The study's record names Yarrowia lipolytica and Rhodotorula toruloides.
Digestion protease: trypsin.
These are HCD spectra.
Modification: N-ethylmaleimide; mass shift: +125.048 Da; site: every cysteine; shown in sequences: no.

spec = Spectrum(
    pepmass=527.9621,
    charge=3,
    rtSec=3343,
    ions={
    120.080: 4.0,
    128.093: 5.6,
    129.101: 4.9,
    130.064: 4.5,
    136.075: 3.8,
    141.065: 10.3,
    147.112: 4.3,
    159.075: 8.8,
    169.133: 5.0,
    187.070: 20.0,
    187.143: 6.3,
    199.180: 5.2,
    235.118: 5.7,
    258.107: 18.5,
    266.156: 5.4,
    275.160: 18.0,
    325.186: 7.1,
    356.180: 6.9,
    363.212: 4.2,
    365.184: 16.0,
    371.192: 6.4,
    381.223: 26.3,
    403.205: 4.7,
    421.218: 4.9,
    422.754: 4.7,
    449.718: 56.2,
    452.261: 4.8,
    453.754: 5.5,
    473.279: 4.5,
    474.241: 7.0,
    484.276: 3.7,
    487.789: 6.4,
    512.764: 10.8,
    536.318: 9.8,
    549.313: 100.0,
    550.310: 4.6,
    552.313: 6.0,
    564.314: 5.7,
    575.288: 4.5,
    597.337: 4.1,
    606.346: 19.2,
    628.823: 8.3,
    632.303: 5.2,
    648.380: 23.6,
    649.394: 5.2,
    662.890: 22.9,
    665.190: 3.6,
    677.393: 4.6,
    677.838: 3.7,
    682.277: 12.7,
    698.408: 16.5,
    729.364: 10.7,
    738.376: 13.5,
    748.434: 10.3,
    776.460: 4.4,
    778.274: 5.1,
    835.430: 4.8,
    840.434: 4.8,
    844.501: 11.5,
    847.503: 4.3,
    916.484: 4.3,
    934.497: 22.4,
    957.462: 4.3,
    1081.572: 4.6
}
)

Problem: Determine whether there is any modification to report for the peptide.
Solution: Affirmative: oxidation on H6.

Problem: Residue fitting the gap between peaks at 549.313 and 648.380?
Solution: The observed gap, 99.067, agrees with the residue mass of valine (V), 99.068.

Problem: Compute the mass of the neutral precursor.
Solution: Result 1580.864 Da; calc: (m/z − 1.00728) × 3.

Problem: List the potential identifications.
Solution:
* ADALLH[+15.9949]TPVVPAPHK: strong, 90%

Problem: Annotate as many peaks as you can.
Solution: 549.313 [y5+], 381.223 [y3+], 648.380 [y6+], 662.890 [y12++], 934.497 [b9+], 187.070 [b2+], 606.346 [y11++], 258.107 [b3+], 275.160 [y5++], 698.408 [y13++], 738.376 [b7+], 844.501 [y8+], 159.075 [a2+], 371.192 [b4+], 235.118 [int PH], 129.101 [y1-H2O+], 452.261 [y4+], 835.430 [b8+], 422.754 [y8++], 403.205 [int PAPH], 1081.572 [y10-NH3+], 473.279 [y9++], 916.484 [b9-H2O+], 147.112 [y1+], 363.212 [y3-H2O+], 597.337 [y11-H2O++], 484.276 [b5+]

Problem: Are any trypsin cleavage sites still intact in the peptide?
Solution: None present.

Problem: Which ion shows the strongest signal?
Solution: Ion y5+ is the peak at m/z 549.313: the last 5 residues (PAPHK), charge 1+.